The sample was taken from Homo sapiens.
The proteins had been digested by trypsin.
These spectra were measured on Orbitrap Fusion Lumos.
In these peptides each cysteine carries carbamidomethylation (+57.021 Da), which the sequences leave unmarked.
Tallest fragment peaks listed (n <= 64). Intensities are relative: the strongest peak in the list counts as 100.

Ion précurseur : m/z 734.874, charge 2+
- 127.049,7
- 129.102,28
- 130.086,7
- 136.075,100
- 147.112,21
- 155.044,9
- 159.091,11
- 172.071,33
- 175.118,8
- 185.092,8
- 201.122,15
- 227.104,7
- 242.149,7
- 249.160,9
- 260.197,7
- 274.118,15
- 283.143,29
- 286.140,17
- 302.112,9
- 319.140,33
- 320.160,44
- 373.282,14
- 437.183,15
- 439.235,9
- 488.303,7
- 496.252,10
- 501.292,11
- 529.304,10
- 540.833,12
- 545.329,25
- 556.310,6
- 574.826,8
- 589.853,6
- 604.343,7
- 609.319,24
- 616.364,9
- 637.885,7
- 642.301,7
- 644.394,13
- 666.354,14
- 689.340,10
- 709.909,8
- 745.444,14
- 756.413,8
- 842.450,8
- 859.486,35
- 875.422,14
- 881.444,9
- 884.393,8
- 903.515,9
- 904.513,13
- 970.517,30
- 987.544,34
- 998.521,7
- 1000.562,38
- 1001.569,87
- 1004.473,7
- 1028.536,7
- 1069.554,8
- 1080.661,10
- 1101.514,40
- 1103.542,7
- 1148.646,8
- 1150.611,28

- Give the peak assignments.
  147.11 y1+ | 260.20 y2+ | 373.28 y3+ | 488.30 y4+ | 545.33 y5+ | 644.39 y6+ | 745.44 y7+ | 859.49 y8+ | 987.54 y9+ | 1150.61 y10+ | 172.07 b2+ | 319.14 b3+ | 129.10 y1-H2O+ | 130.09 y1-NH3+ | 970.52 y9-NH3+ | 155.04 b2-NH3+ | 302.11 b3-NH3+ | 286.14 internal-GDL | 136.08 imm. Y

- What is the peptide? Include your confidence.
  GNFYQNTVGDLLK
Chance of being right: 99%
Another precursor seems to contribute: VGYFPSSLGEAIVK/2 at m/z 733.90, with 320.16 b3+ | 616.36 y6+ | 903.52 y9+ | 1000.56 y10+